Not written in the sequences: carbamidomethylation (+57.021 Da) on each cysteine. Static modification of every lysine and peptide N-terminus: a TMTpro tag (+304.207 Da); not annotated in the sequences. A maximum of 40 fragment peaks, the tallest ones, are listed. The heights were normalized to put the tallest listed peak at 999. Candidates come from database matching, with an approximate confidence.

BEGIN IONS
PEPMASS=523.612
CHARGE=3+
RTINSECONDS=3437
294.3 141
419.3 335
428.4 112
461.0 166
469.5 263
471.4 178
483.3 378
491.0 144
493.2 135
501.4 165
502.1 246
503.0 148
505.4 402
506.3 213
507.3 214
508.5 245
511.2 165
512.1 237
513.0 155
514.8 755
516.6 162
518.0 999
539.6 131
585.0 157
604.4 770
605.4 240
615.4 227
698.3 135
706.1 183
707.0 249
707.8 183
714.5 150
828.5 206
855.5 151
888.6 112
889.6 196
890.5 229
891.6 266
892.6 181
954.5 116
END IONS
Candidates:
#1 NPVVNHPCATR: 0.99
Modifications: only the fixed ones
Chemical formula: C60[13C]7H110N20[15N]2O19S
Monoisotopic mass: 1567.8214 Da
Bond coverage: 6 of 10
From protein: Isoform 2 of Protein diaphanous homolog 2 (DIAPH2, O60879-2)
Protein positions: 1079-1089
Residues the ladder does not order: P2-V3, C8-R11
Matched peaks: precursor-H2O+++ = 518.0 | y5+ = 604.4 | b6++ = 483.3 | b1+ = 419.3 | y5+ isotope = 605.4 | b3+ = 615.4 | y4+ = 507.3 | b5+ = 828.5 | y7+ = 855.5 | b4+ = 714.5 | y8+ = 954.5 | y7++ = 428.4

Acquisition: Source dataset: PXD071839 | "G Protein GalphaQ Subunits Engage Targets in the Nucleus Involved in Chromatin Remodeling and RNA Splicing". The sample was taken from Homo sapiens. Digestion: trypsin. MS instrument: Orbitrap Fusion | fragmentation: CID. Fragment m/z values are accurate only to about 0.5.